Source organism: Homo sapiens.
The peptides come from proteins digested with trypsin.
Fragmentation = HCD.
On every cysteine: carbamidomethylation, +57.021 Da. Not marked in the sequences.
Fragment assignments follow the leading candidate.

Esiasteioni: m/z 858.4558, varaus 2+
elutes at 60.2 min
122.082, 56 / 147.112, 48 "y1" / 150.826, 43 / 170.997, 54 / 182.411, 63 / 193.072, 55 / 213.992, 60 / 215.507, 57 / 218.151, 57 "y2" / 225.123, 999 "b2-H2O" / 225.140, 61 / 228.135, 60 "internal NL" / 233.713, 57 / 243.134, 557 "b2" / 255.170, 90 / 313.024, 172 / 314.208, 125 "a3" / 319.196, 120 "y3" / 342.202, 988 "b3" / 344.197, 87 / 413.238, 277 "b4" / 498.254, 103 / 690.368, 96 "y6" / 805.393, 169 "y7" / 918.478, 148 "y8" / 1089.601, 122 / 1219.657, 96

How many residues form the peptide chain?
It has 16 residues.

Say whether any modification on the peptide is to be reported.
Yes, specifically acetylation on the N-terminus.

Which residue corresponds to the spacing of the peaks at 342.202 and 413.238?
The spacing comes out at 71.036. That corresponds to alanine (A), residue mass 71.037.

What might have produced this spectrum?
* (ac)-SLVATGNLLDLEETAK, probability 0.99

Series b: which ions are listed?
b2, b3 and b4.